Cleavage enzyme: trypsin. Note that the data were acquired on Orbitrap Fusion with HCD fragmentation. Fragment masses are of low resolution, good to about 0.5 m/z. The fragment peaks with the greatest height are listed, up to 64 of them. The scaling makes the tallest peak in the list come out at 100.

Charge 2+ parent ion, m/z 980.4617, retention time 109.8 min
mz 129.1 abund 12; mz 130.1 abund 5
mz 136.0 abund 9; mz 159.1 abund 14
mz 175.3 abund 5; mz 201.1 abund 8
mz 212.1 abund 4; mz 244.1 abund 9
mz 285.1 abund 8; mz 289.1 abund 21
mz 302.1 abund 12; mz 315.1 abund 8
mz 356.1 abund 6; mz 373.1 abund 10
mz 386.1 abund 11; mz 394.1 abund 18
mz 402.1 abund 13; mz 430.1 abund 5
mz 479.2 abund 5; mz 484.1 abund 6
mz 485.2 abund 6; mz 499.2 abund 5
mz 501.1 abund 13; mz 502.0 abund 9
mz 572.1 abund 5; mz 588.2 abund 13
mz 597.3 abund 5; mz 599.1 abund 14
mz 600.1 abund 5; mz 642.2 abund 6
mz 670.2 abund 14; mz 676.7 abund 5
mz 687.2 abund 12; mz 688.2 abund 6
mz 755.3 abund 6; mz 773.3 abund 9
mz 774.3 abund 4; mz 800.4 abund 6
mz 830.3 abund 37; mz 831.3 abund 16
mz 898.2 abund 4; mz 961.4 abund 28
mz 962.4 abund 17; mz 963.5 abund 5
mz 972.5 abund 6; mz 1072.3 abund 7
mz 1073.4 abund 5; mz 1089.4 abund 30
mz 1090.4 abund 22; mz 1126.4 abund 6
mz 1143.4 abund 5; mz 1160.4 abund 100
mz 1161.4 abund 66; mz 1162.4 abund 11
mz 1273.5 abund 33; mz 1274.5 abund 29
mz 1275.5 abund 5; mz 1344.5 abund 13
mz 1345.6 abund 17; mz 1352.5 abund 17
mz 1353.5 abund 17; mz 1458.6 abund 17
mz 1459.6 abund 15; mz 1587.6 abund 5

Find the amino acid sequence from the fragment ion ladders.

For the precursor at m/z 980.4617 in charge state 2+, the neutral mass is 1958.909 Da.

y series from the C-terminal end, starting value H2O + H+ (19.018):
y(n) 289.1: +270.1 = a gap (could be N + R, in either order)
y(n) 402.1: +113.0 = L/I
y(n) 588.2: +186.1 = W
y(n) 773.3: +185.1 = a gap (could be A + N, or G + K/Q, in either order)
y(n) 830.3: +57.0 = G
y(n) 961.4: +131.1 = M
y(n) 1089.4: +128.0 = K/Q
y(n) 1160.4: +71.0 = A
y(n) 1273.5: +113.1 = L/I
y(n) 1344.5: +71.0 = A
y(n) 1458.6: +114.1 = N
y(n) 1587.6: +129.0 = E
From the last y ion up to MH+: 372.3 = possibly W + W

b series, N-terminal end first, starting from the mass of a proton (1.007):
b2 302.1: +301.1 = a gap (could be D + W, in either order)
b3 373.1: +71.0 = A
b(n) 687.2: +314.1 = a gap (could be K/Q + W, in either order)
b(n) 800.4: +113.2 = L/I

Putting the steps together: (301.1 Da)AENALA(K/Q)MG(185.1 Da)WL(270.1 Da). This is not a full sequence. Any L could be I.

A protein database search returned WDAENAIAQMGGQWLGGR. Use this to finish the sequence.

301.1: WD, 301.106 by calculation
185.1: GQ, 185.080 by calculation
270.1: GGR, 270.144 by calculation
Whole peptide: calculated 1958.906 Da, measured 1958.909.

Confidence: 0.99
Annotated peaks: y_3 = 289.1; b_2 = 302.1; b_3-NH3 = 356.1; b_3 = 373.1; y_4 = 402.1; b_4-H2O = 484.1; b_4-NH3 = 485.2; y_5 = 588.2; b_5-NH3 = 599.1; b_5-NH3 isotope = 600.1; b_6-NH3 = 670.2; b_6 = 687.2; b_6 isotope = 688.2; y_7-H2O = 755.3; y_7 = 773.3; y_7 isotope = 774.3; b_7 = 800.4; y_8 = 830.3; y_8 isotope = 831.3; y_9 = 961.4; y_9 isotope = 962.4; y_10-NH3 = 1072.3; y_10-NH3 isotope = 1073.4; y_10 = 1089.4; y_10 isotope = 1090.4; y_11-NH3 = 1143.4; y_11 = 1160.4; y_11 isotope = 1161.4; y_12 = 1273.5; y_12 isotope = 1274.5; y_13 = 1344.5; y_14 = 1458.6; y_14 isotope = 1459.6; y_15 = 1587.6